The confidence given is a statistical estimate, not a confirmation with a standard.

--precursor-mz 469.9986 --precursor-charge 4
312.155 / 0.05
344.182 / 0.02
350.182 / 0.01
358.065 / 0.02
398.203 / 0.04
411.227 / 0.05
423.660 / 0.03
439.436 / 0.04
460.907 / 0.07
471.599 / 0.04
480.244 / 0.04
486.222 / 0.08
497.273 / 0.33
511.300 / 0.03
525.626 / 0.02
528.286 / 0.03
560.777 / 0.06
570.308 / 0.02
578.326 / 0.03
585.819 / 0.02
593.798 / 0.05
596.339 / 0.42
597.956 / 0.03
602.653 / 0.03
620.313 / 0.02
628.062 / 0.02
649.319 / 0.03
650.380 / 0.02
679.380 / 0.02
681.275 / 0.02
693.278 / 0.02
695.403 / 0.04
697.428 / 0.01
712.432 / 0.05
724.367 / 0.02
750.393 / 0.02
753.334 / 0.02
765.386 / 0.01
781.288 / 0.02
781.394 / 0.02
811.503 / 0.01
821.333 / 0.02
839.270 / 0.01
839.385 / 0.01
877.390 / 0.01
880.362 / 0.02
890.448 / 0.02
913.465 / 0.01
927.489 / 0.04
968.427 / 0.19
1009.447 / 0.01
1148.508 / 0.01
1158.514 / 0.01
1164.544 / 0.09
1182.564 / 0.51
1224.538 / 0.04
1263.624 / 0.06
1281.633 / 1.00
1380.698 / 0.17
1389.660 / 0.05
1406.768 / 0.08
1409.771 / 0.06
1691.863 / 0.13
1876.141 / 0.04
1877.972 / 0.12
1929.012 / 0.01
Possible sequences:
  GKPDVVVK[hydroxyisobutyryl]EDEEYKR [90%]
Modifications: hydroxyisobutyrylation on K8
Formula: C82H133N21O29
Theoretical neutral mass: 1875.9578 Da
Bonds covered: 8 of 14
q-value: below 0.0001
Fragment ions: {"1281.633": "y9", "1182.564": "y8", "596.339": "b6", "497.273": "b5", "968.427": "y7", "1380.698": "y10", "1691.863": "y13", "1164.544": "y8-18", "460.907": "y10(3+)", "1263.624": "y9-18", "312.155": "int(PDV)", "480.244": "b5-17", "695.403": "b7", "398.203": "b4", "578.326": "b6-18", "724.367": "y5", "344.182": "int(K[hydroxyisobutyryl]E)", "839.385": "y6"}

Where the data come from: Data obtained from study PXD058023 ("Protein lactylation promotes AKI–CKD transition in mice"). Origin (species): Mus musculus. Experimental condition: material: kidney. The proteins underwent trypsin digestion. Spectrometer: timsTOF Pro. Fragment m/z values are singly charged equivalents where a charge could be assigned, and as recorded otherwise.